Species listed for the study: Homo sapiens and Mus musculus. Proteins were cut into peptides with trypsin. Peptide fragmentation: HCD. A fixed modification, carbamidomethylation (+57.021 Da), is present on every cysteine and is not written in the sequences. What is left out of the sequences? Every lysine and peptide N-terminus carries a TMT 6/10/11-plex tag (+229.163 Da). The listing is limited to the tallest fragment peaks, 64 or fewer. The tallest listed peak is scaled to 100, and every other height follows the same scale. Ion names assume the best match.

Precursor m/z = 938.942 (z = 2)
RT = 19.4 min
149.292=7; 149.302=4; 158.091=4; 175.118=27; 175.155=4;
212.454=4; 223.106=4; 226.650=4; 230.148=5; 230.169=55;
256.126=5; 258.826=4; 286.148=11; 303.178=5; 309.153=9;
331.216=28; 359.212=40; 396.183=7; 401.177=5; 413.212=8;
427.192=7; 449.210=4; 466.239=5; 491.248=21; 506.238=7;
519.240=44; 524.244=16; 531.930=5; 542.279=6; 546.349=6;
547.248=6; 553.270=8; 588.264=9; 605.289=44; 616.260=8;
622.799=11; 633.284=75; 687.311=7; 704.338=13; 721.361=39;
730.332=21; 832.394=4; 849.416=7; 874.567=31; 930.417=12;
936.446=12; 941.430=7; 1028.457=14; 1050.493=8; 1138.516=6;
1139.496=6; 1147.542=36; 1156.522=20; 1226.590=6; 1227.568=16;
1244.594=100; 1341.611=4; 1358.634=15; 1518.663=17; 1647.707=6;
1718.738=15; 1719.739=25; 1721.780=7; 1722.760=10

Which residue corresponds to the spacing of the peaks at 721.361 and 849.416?
Gap of 128.055 observed, consistent with residue mass 128.059 for glutamine (Q).

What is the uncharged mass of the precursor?
1875.869 Da, from (m/z − 1.00728) × 2.

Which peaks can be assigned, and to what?
y1-NH3 (158.091) | y1 (175.118) | cleaved tag (230.169) | int(PAS) (256.126) | y2-NH3 (286.148) | y2 (303.178) | int(NPP) (309.153) | a1 (331.216) | b1 (359.212) | int(PPNS) (396.183) | int(PNSQ) (427.192) | y3-NH3 (449.210) | y3 (466.239) | a2 (491.248) | b2 (519.240) | int(PPNSQ) (524.244) | int(PASYQ) (547.248) | y4 (553.270) | a3 (605.289) | b3-NH3 (616.260) | y11++ (622.799) | b3 (633.284) | y6-NH3 (704.338) | y6 (721.361) | b4 (730.332) | y7-NH3 (832.394) | y7 (849.416) | prec-NH3++ (930.417) | y8 (936.446) | b6 (941.430) | b7 (1028.457) | y9 (1050.493) | b8-H2O (1138.516) | b8-NH3 (1139.496) | y10 (1147.542) | b8 (1156.522) | y11-H2O (1226.590) | y11-NH3 (1227.568) | y11 (1244.594) | y12-NH3 (1341.611) | y12 (1358.634) | y13 (1518.663)

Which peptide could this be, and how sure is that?
ECNPPNSQPASYQR (99%)

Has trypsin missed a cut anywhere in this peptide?
Zero.

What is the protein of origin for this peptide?
Peptidyl-prolyl cis-trans isomerase G (PPIG, Q13427, Homo sapiens), residues 309 to 322; it is shared, with other genes numbering 1.